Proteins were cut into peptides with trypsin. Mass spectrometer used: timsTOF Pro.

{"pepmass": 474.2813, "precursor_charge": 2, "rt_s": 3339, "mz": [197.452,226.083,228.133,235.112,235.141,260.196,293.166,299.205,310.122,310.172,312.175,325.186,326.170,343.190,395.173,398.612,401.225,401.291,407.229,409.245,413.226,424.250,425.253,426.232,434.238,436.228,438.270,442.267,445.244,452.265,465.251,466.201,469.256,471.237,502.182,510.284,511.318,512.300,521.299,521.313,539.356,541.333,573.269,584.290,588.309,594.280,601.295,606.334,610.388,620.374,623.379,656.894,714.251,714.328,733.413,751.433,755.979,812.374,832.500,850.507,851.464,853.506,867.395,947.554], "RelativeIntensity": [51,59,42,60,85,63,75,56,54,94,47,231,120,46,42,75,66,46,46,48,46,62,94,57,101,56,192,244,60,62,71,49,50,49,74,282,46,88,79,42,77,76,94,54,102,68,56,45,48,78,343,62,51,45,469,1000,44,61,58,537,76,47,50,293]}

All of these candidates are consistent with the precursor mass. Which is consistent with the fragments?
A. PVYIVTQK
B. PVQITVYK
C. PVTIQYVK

Choice B (PVQITVYK). Matching b and y ions: 2 for A, 8 for B and 3 for C.

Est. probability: 99%
Annotated peaks:
228.133: VQ internal
310.172: y2
325.186: b3
409.245: y3
438.270: b4
442.267: VQIT internal
510.284: y4
521.313: b5-H2O
620.374: b6-H2O
623.379: y5
733.413: y6-H2O
751.433: y6
832.500: y7-H2O
850.507: y7
947.554: p